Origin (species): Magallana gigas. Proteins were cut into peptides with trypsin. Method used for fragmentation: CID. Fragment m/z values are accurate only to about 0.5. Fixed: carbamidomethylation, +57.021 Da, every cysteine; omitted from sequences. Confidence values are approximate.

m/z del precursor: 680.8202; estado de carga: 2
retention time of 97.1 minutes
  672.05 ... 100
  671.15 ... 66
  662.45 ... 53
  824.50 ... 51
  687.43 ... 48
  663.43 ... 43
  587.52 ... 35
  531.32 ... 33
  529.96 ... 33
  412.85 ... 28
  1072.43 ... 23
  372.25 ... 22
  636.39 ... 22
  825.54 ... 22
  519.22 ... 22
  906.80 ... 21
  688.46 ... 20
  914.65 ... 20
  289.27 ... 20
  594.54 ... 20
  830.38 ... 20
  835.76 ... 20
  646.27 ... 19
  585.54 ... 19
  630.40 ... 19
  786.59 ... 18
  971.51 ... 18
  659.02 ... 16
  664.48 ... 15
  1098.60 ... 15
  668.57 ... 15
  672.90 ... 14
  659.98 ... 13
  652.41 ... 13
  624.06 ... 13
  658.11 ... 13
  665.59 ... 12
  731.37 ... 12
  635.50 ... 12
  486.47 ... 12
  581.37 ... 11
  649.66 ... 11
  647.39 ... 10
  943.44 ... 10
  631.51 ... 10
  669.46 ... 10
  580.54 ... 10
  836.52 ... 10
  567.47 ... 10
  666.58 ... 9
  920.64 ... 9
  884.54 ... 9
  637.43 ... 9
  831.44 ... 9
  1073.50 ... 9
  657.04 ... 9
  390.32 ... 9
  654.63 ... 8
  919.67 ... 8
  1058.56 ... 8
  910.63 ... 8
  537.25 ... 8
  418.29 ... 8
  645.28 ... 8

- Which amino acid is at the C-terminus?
  Arginine, symbol R.

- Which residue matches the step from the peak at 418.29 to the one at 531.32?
  Here the gap is 113.03, a match for leucine or isoleucine (L/I) with its residue mass of 113.08.

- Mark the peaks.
  289.27	y2
372.25	b3-H2O
412.85	y7++
418.29	y3
486.47	y8++
519.22	b4-H2O
529.96	y9++
531.32	y4
537.25	b4
594.54	y10++
630.40	y5
631.51	y5 M+1
672.05	prec-H2O++
687.43	y6
688.46	y6 M+1
731.37	b6
824.50	y7
825.54	y7 M+1
830.38	b7
831.44	b7 M+1
943.44	b8
971.51	y8
1058.56	y9
1072.43	b9
1073.50	b9 M+1

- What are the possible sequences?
  [Acetyl]-MESFHGVLENR (confidence 0.99)

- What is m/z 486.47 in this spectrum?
  The ion observed at m/z 486.47 is y8++. It represents the last 8 residues (FHGVLENR), charge 2+.

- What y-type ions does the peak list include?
  y2, y3, y4, y5, y6, y7, y8, y9 and y10.